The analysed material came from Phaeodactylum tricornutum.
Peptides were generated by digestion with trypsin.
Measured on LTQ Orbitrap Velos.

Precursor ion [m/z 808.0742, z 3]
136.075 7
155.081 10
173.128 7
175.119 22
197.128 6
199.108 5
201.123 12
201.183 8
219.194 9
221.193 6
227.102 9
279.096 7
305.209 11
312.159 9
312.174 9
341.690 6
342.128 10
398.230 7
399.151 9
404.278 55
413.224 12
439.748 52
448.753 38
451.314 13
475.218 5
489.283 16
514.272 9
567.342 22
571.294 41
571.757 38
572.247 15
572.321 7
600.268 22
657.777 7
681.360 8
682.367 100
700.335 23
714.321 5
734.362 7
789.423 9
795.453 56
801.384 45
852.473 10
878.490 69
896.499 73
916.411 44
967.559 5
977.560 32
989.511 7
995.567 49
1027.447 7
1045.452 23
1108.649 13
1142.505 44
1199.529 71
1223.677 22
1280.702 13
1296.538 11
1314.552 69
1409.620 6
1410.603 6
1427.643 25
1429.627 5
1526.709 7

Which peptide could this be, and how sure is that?
[iTRAQ8plex]-VYDITVLDGPEDTEGTTHR
ID confidence: 0.99

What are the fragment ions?
y1 175.119
y2 312.174
y3 413.224
y4 514.272
y5 571.294
y6 700.335
y7 801.384
y8 916.411
y9 1045.452
y10 1142.505
y10 2+ 571.757
y11 1199.529
y11 2+ 600.268
y12 1314.552
y12 2+ 657.777
y13 1427.643
y13 2+ 714.321
y14 1526.709
b1 404.278
b2 567.342
b3 682.367
b4 795.453
b5 896.499
b6 995.567
b7 1108.649
b8 1223.677
b9 1280.702
y9-H2O 1027.447
y12-H2O 1296.538
y13-H2O 1409.620
y13-NH3 1410.603
b5-H2O 878.490
b6-H2O 977.560
int(GP) 155.081
int(TV-CO) 173.128
int(PE-CO) 199.108
int(TV) 201.123
int(PE) 227.102
int(YD) 279.096
int(PED) 342.128
int(DGPE) 399.151
imm Y 136.075
cleaved tag 305.209

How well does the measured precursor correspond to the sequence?
Referenced to the computed m/z of 808.0728, the error is +1.7 ppm.

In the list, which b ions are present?
b1, b2, b3, b4, b5, b6, b7, b8 and b9.